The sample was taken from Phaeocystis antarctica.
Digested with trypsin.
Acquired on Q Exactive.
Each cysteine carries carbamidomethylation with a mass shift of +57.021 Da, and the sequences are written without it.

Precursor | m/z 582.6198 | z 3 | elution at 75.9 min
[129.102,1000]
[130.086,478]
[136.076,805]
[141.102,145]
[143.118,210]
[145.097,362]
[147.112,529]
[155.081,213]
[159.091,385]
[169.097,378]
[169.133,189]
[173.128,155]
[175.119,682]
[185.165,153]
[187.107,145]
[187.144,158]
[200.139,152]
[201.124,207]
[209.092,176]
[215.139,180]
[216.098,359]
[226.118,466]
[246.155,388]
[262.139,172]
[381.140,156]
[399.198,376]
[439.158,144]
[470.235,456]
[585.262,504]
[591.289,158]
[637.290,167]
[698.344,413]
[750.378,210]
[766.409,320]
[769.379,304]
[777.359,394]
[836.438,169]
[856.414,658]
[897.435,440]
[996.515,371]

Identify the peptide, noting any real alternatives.
FPGAAFEGISAIDAHDK
Confidence: confident

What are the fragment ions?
{"y(1)": 147.112, "y(2)": 262.139, "y(3)": 399.198, "y(4)": 470.235, "y(5)": 585.262, "y(6)": 698.344, "y(7)": 769.379, "y(8)": 856.414, "b(6)": 591.289, "b(8)": 777.359, "y(1)-H2O": 129.102, "y(1)-NH3": 130.086, "int PGA": 226.118, "int DAHD": 439.158}

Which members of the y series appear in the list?
y1, y2, y3, y4, y5, y6, y7 and y8.

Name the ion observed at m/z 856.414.
The signal at m/z 856.414 corresponds to y(8), namely the last 8 residues (SAIDAHDK), charge 1+.

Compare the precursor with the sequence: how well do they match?
Taking 582.6213 as the calculated m/z, the error equals -2.6 ppm.

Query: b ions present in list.
b6 and b8.